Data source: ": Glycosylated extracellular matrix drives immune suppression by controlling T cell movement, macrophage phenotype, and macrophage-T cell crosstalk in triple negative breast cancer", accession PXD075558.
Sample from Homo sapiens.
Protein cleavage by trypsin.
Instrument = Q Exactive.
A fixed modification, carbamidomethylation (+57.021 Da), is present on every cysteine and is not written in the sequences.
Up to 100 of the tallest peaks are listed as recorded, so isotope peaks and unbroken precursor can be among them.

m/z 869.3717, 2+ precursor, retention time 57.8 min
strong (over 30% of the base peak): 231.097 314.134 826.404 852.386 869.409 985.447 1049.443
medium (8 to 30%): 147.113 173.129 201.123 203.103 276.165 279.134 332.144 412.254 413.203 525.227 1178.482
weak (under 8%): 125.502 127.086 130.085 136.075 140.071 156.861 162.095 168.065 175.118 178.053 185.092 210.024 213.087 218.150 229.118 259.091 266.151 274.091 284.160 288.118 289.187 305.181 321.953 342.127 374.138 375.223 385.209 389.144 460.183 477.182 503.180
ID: TETVEEPM(ox)EEEEAAK
Chance of being right: 99%
Calculated mass: 1736.7298 Da | Error: -0.6 ppm | Intensity explained: 47% | Cleavages seen: 7 of 14 | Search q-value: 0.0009 | From protein: Endoplasmin (HSP90B1, P14625) | Position in protein: 286-300 | Protein's organism: Homo sapiens | Residues the ladder does not order: T1-E2, V4-E5, P7-E12
Fragment assignments: y9 1049.44, y9-CH4SO 985.45, b2 231.10, b3-H2O 314.13, y9^2 525.23, y2-NH3 201.12, b3 332.14, y10 1178.48, b4-H2O 413.20, a2 203.10, y1 147.11, int EEPM(ox) 503.18, b2-H2O 213.09, y3 289.19, int EPM(ox) 374.14, int EE 259.09, int VE 229.12, y2 218.15, y1-NH3 130.09